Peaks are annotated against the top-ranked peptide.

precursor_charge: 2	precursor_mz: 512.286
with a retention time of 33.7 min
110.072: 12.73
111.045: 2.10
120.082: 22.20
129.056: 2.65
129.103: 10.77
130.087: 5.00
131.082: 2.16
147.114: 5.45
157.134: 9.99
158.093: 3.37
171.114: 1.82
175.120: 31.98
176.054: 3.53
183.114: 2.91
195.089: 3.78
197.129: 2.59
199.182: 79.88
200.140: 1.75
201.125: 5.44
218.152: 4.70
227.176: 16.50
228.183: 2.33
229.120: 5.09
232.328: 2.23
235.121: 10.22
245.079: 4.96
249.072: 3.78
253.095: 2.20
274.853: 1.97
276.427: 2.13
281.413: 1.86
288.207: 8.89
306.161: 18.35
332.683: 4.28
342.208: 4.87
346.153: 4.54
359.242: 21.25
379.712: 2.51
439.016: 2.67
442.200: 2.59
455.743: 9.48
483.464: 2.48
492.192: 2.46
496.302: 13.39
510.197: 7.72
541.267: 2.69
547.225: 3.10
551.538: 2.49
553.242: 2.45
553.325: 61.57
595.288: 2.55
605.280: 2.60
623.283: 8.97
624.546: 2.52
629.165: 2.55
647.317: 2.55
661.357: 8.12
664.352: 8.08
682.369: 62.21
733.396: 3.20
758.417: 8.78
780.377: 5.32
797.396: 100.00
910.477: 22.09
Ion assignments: 110.072 H immonium, 158.093 y1-NH3, 175.120 y1, 195.089 internal GH, 199.182 a2, 201.125 internal LD-CO, 227.176 b2, 229.120 internal LD, 245.079 internal DE, 288.207 y2, 332.683 y6-H2O^2, 342.208 b3, 359.242 y3, 455.743 y8^2, 496.302 y4, 553.325 y5, 647.317 b6-H2O, 664.352 y6-H2O, 682.369 y6, 780.377 y7-NH3, 797.396 y7, 910.477 y8
Assignment: ILDEGHAIR, near certain
Mods: none | Elemental formula: C44H74N14O14 | Bond coverage: 8 of 8 | Source protein: Helicase-like transcription factor (HLTF, Q14527) | Organism: Homo sapiens | Order not shown by the fragments: none

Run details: organism=Homo sapiens. Ions fragmented via HCD.